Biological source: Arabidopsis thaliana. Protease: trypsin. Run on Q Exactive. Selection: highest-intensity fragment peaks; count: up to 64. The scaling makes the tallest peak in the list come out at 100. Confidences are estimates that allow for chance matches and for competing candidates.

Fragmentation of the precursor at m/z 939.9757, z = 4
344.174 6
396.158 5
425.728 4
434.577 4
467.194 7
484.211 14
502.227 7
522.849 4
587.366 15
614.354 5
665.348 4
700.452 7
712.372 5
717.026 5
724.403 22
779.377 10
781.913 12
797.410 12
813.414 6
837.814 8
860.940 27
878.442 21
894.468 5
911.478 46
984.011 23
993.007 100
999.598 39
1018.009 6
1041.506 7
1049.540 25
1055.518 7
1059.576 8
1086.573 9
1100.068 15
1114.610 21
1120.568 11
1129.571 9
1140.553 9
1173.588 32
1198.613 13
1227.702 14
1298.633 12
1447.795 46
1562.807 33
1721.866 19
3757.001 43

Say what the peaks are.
{"y18^2": 993.007, "y17^2": 911.478, "y13": 1447.795, "y9": 999.598, "y14": 1562.807, "y21^2": 1173.588, "y16^2": 860.940, "y19^2": 1049.540, "y18-H2O^2": 984.011, "y13^2": 724.403, "y10": 1114.610, "y20^2": 1100.068, "y5": 587.366, "b5-H2O": 484.211, "y11": 1227.702, "b12": 1298.633, "y14^2": 781.913, "y6": 700.452, "b5": 502.227, "b10": 1041.506, "b8": 813.414, "b9-H2O": 894.468, "y11^2": 614.354, "b7": 712.372}

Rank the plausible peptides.
1. QSQSAPLTVEEQIM(ox)TIYTGTN(deam)GYLDGLEIGQVRK (confidence 0.99)

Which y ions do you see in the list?
y5, y6, y9, y10, y11, y13, y14, y16, y17, y18, y19, y20 and y21.

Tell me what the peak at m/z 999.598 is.
The m/z 999.598 peak is y9, meaning the last 9 residues (GLEIGQVRK), charge 1+.

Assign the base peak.
mz=993.007; ion=y18^2; description=the last 18 residues (YTGTNGYLDGLEIGQVRK), charge 2+

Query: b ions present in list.
b5, b7, b8, b10 and b12.